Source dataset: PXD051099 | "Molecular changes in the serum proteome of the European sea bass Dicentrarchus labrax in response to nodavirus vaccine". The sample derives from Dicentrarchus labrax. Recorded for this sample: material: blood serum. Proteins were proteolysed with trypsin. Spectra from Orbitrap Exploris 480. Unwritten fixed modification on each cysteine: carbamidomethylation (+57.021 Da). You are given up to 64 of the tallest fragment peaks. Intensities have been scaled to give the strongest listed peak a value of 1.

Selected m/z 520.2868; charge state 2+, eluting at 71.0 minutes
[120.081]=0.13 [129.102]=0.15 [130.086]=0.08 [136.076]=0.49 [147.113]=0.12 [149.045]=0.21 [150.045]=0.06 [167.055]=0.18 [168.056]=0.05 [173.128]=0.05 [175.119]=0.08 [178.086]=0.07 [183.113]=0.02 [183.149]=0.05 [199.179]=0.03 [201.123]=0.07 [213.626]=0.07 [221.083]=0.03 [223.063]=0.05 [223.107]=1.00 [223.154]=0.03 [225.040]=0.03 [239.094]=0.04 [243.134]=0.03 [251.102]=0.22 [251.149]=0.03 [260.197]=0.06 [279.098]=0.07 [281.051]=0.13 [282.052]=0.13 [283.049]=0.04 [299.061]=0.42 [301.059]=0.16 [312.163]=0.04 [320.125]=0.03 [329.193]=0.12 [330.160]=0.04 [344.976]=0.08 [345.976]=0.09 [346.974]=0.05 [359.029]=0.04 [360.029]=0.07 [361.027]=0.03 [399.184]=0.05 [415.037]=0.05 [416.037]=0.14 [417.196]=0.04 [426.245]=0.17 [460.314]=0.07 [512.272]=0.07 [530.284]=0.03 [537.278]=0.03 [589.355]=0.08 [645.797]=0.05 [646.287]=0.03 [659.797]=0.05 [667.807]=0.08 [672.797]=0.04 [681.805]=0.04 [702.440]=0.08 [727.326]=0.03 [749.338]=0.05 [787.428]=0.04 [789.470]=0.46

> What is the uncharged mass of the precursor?
Multiplying (m/z − 1.00728) by 2 gives a neutral mass of 1038.559 Da.

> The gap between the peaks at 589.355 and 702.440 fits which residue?
It works out to 113.085, which fits leucine or isoleucine (L/I) (residue mass 113.084).

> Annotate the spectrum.
  129.10 y1-H2O
  130.09 y1-NH3
  136.08 imm Y
  147.11 y1
  173.13 SL-CO internal
  183.11 SL-H2O internal
  201.12 SL internal
  223.11 a2
  243.13 LE internal
  251.10 b2
  260.20 y2
  320.13 b3-H2O
  417.20 SLES internal
  460.31 y4
  589.36 y5
  702.44 y6
  789.47 y7

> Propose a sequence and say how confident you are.
SYSLESLLK [high, 99%]

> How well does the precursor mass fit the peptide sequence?
Against the calculated m/z of 520.2871, the error is -0.7 ppm.

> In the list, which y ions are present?
y1, y2, y4, y5, y6 and y7.

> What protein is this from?
Serpin domain-containing protein (A0A8P4KBS7), residues 20 to 28.